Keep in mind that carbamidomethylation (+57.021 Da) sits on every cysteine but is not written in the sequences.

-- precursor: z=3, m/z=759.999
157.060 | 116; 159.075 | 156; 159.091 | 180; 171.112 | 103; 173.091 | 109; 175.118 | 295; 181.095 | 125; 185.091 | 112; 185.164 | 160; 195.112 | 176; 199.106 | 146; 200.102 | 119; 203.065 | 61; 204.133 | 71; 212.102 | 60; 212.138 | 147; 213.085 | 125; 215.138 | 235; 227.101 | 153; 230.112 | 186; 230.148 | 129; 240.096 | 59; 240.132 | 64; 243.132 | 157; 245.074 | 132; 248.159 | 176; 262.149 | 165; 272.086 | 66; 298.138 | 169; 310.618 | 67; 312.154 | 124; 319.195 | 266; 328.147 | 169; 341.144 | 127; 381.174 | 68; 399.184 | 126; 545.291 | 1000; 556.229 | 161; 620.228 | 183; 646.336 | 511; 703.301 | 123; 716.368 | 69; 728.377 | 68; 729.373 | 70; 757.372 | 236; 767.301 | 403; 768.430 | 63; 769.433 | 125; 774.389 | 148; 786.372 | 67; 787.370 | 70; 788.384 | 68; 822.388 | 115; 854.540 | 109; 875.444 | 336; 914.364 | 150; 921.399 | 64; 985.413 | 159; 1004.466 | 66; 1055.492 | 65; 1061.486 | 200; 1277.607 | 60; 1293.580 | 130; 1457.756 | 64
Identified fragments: [(159.075, "internal AS"), (171.112, "internal TP-CO"), (173.091, "internal AT"), (181.095, "internal TP-H2O"), (199.106, "internal TP"), (203.065, "a2"), (212.102, "internal TQ-H2O"), (227.101, "internal PE"), (230.112, "internal TQ"), (230.148, "y2-H2O"), (245.074, "internal DE"), (248.159, "y2"), (298.138, "internal PEA"), (310.618, "b6++"), (319.195, "y3"), (328.147, "internal TPE"), (341.144, "b3-H2O"), (399.184, "internal TPEA"), (545.291, "y5"), (556.229, "b6-CH4SO"), (620.228, "b6"), (646.336, "y6"), (703.301, "b7-CH4SO"), (757.372, "y7-NH3"), (767.301, "b7"), (774.389, "y7"), (875.444, "y8"), (914.364, "b8"), (921.399, "b9-CH4SO"), (985.413, "b9"), (1004.466, "y9"), (1293.580, "y12")]
Possible sequences: {"DDKGGM[Oxidation]FFASSDETQTPEATK": "99%"}
Calculated monoisotopic mass: 2276.9743 Da | Backbone bonds with an ion: 11 of 20 | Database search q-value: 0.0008 | Organism: Phaeodactylum tricornutum | Observed mass: 2276.975 Da | Termini: one end was not made by the enzyme | Residues the ladder does not order: D1-M6, S10-D12, P17-E18, T20-K21

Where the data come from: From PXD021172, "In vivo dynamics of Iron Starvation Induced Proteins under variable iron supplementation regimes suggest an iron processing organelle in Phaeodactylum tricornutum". Sample source (organism): Phaeodactylum tricornutum. Experimental condition: material: cells. Protease for the digest: trypsin. Instrument used: Q Exactive Plus.